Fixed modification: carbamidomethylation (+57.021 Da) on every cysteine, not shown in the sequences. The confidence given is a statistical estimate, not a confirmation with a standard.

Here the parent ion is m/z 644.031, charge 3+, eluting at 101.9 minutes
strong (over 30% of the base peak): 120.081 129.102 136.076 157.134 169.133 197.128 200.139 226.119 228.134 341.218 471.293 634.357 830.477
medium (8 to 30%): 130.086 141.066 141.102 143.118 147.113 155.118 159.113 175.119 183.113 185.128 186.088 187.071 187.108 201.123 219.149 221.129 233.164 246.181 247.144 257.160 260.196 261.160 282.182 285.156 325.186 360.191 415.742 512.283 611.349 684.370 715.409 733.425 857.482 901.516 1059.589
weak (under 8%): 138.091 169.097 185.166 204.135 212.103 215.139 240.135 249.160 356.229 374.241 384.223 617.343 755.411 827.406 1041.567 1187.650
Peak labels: 200.14 a2; 471.29 y4; 120.08 F immonium; 830.48 y7; 228.13 b2; 129.10 y1-H2O; 341.22 b3; 634.36 y5; 169.13 internal PV-CO; 226.12 internal PQ; 136.08 Y immonium; 197.13 internal PV; 325.19 internal PQV; 147.11 y1; 219.15 internal FV-CO; 130.09 y1-NH3; 261.16 internal IF; 233.16 internal IF-CO; 141.10 internal AP-CO; 415.74 y7++; 360.19 internal PVY; 246.18 y2; 1059.59 y10; 715.41 b7; 285.16 internal VAGG; 733.43 y6; 247.14 internal FV; 186.09 internal AGG; 901.52 y8; 684.37 internal PVYPQV; 755.41 b8-NH3; 1041.57 y10-H2O; 374.24 y3; 356.23 y3-H2O; 169.10 internal AP
Likeliest peptide: NIIFVAGGVGTAPVYPQVK [secure]
Modified residues: none
Chemical formula: C91H144N22O24
Neutral mass: 1929.071 Da
Order not fixed by the main ion series: N1-I2, F4-G7, G8-V9, G10-T11

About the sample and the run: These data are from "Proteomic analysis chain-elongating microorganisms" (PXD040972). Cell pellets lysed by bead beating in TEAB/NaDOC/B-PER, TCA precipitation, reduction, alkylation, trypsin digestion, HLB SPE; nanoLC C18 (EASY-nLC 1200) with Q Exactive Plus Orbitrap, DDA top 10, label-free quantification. The sample: organism: Clostridium kluyveri-dominated enrichment culture; material: cell pellet; medium: mineral medium. Enzyme used for proteolysis: trypsin. These are HCD spectra.